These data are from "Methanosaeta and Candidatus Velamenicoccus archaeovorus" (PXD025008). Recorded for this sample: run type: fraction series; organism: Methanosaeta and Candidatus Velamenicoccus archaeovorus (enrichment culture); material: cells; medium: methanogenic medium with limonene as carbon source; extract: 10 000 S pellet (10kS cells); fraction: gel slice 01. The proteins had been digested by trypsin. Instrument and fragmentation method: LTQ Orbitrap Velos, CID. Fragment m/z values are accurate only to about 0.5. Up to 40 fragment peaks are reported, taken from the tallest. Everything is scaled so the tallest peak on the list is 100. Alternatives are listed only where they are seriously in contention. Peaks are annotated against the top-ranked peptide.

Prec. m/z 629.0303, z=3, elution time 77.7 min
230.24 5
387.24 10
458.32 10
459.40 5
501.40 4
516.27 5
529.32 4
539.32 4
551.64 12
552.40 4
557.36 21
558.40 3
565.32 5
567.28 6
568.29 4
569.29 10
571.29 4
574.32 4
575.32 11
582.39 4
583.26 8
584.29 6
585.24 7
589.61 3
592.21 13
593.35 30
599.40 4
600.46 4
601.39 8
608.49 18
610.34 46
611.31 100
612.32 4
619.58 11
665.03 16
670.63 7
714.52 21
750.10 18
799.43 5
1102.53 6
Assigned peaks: 387.24 -> y3 | 458.32 -> y4 | 557.36 -> y5 | 516.27 -> b9^2 | 1102.53 -> b10 | 551.64 -> b10^2 | 608.49 -> b11^2 | 665.03 -> b12^2 | 714.52 -> b13^2 | 750.10 -> b14^2 | 799.43 -> b15^2 | 539.32 -> y5-18 | 599.40 -> b11-18^2 | 558.40 -> y5+i
Top hit: TPEDSLQFLAILVAVLR
ID confidence: 0.90
Mods: none | Chemical formula: C87H145N21O25 | Theoretical neutral mass: 1884.0720 Da | Share of listed intensity explained: 33% | Bonds covered: 7 of 16 | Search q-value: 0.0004 | Precursor neutral mass: 1884.069 Da | Order taken from the database: T1-L9, L16-R17